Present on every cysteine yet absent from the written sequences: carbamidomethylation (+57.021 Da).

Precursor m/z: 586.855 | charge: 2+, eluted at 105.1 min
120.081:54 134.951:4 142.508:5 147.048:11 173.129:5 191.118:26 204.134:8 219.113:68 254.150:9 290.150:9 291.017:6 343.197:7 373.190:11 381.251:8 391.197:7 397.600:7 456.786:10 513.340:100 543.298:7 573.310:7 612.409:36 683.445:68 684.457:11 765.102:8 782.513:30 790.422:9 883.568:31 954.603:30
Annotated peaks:
513.340,y5
219.113,b2
683.445,y7
120.081,Imm-F
612.409,y6
883.568,y9
782.513,y8
954.603,y10
191.118,a2
373.190,b4-18
290.150,b3
381.251,internal-AVPL
204.134,y2
543.298,b6-18
343.197,internal-AATV
391.197,b4
Call: FAATVAVPLVGK, probability 99%
Mods: none
Molecular formula: C56H93N13O14
Bonds covered: 7 of 11
Protein match: Derlin-1 (DERL1, Q9BUN8)
Organism: Homo sapiens
Neutral mass: 1171.695 Da

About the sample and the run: Source organism: Homo sapiens. The technique used to fragment the peptides was HCD.